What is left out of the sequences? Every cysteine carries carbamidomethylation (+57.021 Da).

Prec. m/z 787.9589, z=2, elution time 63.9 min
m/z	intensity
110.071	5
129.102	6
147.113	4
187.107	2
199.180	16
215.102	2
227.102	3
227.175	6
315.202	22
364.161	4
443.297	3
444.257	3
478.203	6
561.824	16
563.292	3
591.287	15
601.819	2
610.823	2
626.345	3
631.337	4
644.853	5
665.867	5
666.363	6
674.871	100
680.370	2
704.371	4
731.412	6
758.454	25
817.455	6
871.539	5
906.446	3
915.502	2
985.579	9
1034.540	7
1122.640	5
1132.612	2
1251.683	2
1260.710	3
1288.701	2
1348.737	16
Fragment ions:
| m/z | ion |
|---|---|
| 674.871 | y12 2+ |
| 758.454 | y7 |
| 315.202 | y3 |
| 1348.737 | y12 |
| 199.180 | a2 |
| 561.824 | y10 2+ |
| 591.287 | int PEHNI |
| 985.579 | y9 |
| 129.102 | y1-H2O |
| 666.363 | y12-NH3 2+ |
| 817.455 | b7 |
| 227.175 | b2 |
| 478.203 | int PEHN |
| 731.412 | y13 2+ |
| 665.867 | y12-H2O 2+ |
| 1122.640 | y10 |
| 871.539 | y8 |
| 110.071 | imm. H |
| 364.161 | int PEH |
| 147.113 | y1 |
| 704.371 | b6 |
| 227.102 | int PE |
| 1260.710 | b11 |
| 444.257 | int PAFK |
| 443.297 | y4 |
| 626.345 | y11 2+ |
| 1251.683 | y11 |
| 1132.612 | b10 |
Best hit: IIPEHNIPAFKPAK
How sure: 0.99
Other contenders: none in contention
Molecular formula: C75H119N19O18
Error: +3.3 ppm
Explained intensity: 89%
Bond coverage: 10 of 13
Measured neutral mass: 1573.903 Da
Specificity: one end was not made by the enzyme
Order taken from the database: P8-F10, P12-A13

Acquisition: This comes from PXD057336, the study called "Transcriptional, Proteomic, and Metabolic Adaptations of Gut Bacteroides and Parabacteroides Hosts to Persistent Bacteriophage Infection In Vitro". The peptides come from proteins digested with trypsin. Spectra were acquired by HCD fragmentation; the instrument was Orbitrap Exploris 480.